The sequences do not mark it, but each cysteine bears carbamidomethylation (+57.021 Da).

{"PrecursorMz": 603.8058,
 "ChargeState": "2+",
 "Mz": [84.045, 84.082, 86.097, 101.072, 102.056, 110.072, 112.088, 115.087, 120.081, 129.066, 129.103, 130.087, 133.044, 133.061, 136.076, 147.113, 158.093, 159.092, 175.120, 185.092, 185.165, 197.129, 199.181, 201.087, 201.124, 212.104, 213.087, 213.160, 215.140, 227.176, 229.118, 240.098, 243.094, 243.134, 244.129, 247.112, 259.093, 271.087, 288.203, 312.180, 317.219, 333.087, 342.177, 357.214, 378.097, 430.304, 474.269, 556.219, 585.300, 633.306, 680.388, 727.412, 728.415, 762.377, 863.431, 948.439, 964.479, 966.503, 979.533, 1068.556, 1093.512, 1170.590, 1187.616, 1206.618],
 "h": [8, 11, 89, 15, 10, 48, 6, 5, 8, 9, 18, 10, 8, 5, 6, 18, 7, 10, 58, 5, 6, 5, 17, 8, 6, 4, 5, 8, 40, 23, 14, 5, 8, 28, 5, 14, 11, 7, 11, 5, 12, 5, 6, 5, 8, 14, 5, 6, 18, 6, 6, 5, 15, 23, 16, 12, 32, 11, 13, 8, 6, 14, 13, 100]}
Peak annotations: 147.113 (y1 +K), 317.219 (y3 +GI), 430.304 (y4 +I), 762.377 (y7 +CGD), 863.431 (y8 +T), 964.479 (y9 +T), 1093.512 (y10 +E), 243.134 (b2 +LE), 129.103 (y1-H2O), 130.087 (y1-NH3), 215.140 (a2), 333.087 (internal CGD), 84.045 (imm E-H2O), 84.082 (imm K-NH3), 86.097 (imm L/I), 102.056 (imm E), 133.044 (imm C(cam))
Candidate: LETTCGDIGIK
ID confidence: 99%
Modified residues: only the fixed ones
Chemical formula: C50H87N13O19S
Calculated monoisotopic mass: 1205.5962 Da
Error: +0.7 ppm
Intensity explained: 37%
Cleavages seen: 7 of 10
Protein match: Peptidyl-prolyl cis-trans isomerase (ppiB, A0ABY3ZAA7)
Protein positions: 110-120
Organism: Streptomyces rimosus
Precursor neutral mass: 1205.597 Da

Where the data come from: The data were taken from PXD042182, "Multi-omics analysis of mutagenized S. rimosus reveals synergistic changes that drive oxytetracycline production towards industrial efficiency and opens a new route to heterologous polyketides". Material from Streptomyces rimosus subsp. rimosus was analysed. Enzymatic digestion was performed using trypsin. The experiment used Q Exactive HF as its mass spectrometer. The peak lists were processed by MaxQuant, which moves fragments of known charge to their 1+ m/z.